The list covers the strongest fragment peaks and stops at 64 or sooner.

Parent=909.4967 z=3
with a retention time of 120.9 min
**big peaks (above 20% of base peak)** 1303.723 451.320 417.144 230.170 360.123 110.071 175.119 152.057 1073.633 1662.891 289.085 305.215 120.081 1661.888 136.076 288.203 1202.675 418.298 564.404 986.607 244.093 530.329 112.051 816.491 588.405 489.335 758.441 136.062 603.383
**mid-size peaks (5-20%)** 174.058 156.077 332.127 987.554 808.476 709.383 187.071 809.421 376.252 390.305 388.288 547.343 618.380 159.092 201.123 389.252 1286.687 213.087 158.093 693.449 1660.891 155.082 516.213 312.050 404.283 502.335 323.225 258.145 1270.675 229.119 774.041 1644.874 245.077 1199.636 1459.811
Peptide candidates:
#1 [TMTpro]-ERLQEELSQAESTIDELK[TMTpro]: 90%
Chemical formula: C104[13C]14H198N26[15N]4O42
Calculated monoisotopic mass: 2725.4631 Da
Explained intensity: 15%
Bond coverage: 7 of 17
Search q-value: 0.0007
Protein: Dynactin subunit 1 (DCTN1, Q14203)
Protein's organism: Homo sapiens
Observed mass: 2725.468 Da
Stretches of unproven order: E1-L7, S8-Q9, A10-E11, S12-I14
Fragment assignments:
| m/z | ion |
|---|---|
| 305.22 | cleaved tag |
| 451.32 | y1 |
| 564.40 | y2 |
| 693.45 | y3 |
| 709.38 | b9²⁺ |
| 808.48 | y4 |
| 809.42 | b11²⁺ |
| 1202.68 | b7 |

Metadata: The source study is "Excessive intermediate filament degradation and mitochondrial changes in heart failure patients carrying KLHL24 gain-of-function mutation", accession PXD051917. Source species: Homo sapiens. The proteins underwent trypsin digestion. Which instrument and fragmentation? Orbitrap Exploris 480 and HCD.